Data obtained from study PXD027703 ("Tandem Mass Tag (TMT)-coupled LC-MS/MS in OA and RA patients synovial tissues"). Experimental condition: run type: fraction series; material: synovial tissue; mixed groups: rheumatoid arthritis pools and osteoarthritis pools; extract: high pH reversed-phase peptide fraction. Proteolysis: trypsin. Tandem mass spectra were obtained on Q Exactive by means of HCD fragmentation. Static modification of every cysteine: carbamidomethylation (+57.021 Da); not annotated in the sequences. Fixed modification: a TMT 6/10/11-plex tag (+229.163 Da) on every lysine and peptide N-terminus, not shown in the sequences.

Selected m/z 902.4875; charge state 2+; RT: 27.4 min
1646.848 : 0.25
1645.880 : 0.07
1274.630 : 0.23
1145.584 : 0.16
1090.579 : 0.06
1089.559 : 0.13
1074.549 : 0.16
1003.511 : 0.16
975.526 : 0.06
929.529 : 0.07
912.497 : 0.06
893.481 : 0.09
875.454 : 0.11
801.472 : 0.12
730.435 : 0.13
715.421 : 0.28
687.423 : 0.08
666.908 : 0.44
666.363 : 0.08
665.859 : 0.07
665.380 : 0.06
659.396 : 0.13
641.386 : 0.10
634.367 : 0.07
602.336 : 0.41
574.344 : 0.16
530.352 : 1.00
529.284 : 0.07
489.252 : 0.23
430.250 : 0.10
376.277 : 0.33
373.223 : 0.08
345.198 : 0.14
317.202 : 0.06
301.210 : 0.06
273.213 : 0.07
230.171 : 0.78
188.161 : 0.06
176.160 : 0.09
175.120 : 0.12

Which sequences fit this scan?
  DGSLICQAAEPGK [99%]

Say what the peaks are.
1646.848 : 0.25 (unknown)
1645.880 : 0.07 (unknown)
1274.630 : 0.23 (b10)
1145.584 : 0.16 (b9)
1090.579 : 0.06 (unknown)
1089.559 : 0.13 (y8)
1074.549 : 0.16 (b8)
1003.511 : 0.16 (b7)
975.526 : 0.06 (unknown)
929.529 : 0.07 (y7)
912.497 : 0.06 (y7-NH3)
893.481 : 0.09 (prec-H2O++)
875.454 : 0.11 (b6)
801.472 : 0.12 (y6)
730.435 : 0.13 (y5)
715.421 : 0.28 (b5)
687.423 : 0.08 (a5)
666.908 : 0.44 (unknown)
666.363 : 0.08 (unknown)
665.859 : 0.07 (unknown)
665.380 : 0.06 (unknown)
659.396 : 0.13 (y4)
641.386 : 0.10 (y4-H2O)
634.367 : 0.07 (unknown)
602.336 : 0.41 (b4)
574.344 : 0.16 (a4)
530.352 : 1.00 (y3)
529.284 : 0.07 (unknown)
489.252 : 0.23 (b3)
430.250 : 0.10 (unknown)
376.277 : 0.33 (y1)
373.223 : 0.08 (unknown)
345.198 : 0.14 (b1)
317.202 : 0.06 (a1)
301.210 : 0.06 (unknown)
273.213 : 0.07 (unknown)
230.171 : 0.78 (intact tag)
188.161 : 0.06 (unknown)
176.160 : 0.09 (unknown)
175.120 : 0.12 (unknown)

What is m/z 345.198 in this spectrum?
The ion b1 accounts for m/z 345.198: the first residue (D), charge 1+.

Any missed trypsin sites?
Count: 0.

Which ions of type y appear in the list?
y1, y3, y4, y5, y6, y7 and y8.

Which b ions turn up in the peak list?
b1, b3, b4, b5, b6, b7, b8, b9 and b10.